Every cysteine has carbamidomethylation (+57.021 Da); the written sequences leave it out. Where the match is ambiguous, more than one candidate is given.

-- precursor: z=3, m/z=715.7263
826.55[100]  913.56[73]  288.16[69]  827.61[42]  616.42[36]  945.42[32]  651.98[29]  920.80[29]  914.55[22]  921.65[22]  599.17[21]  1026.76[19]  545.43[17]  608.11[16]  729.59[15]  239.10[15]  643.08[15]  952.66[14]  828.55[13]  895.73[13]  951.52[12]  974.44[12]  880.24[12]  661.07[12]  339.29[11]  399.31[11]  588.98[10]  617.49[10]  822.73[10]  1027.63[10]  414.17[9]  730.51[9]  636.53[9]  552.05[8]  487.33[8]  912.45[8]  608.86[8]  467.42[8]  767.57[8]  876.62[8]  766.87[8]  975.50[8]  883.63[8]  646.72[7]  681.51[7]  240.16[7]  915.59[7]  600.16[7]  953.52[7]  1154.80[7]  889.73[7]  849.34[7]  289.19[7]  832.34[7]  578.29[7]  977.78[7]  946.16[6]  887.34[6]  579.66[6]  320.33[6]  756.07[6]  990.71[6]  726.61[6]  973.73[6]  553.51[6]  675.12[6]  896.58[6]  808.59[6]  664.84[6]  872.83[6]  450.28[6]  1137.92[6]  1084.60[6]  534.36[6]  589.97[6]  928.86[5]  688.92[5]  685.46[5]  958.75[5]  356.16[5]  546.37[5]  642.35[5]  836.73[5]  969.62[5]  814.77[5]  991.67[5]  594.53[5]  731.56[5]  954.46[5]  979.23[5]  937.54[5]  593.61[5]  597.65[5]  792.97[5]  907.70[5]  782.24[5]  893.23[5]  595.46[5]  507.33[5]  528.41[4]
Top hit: QKVQELQDKLSPLAQELR with a sodium ion in place of a proton (+21.982 Da) (unlocalised)
Confidence: 90%
Competing matches: none in contention
Measured neutral mass: 2144.157 Da
Annotated peaks:
m/z 288.16: y2
m/z 339.29: b3-NH3
m/z 399.31: y3-H2O
m/z 545.43: y4
m/z 546.37: y4 M+1
m/z 608.11: b10-H2O(2+)
m/z 616.42: y5
m/z 617.49: y5 M+1
m/z 726.61: b6
m/z 729.59: y6
m/z 730.51: y6 M+1
m/z 822.73: y14-H2O(2+)
m/z 826.55: y7
m/z 827.61: y7 M+1
m/z 895.73: y15(2+)
m/z 913.56: y8
m/z 914.55: y8 M+1
m/z 920.80: b16-H2O(2+)
m/z 945.42: y16(2+)
m/z 974.44: b8-NH3
m/z 975.50: b8-NH3 M+1
m/z 1026.76: y9
m/z 1027.63: y9 M+1
m/z 1154.80: y10

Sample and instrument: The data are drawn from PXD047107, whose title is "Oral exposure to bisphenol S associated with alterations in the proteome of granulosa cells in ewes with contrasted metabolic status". The sample analysed here came from Ovis aries. Recorded for this sample: strain: Ile-de-France; material: granulosa cells from preovulatory follicles; fraction: gel band 4. Protease for the digest: trypsin. Tandem mass spectra were obtained on LTQ Orbitrap Velos. Expect fragment mass errors of up to 0.5 m/z.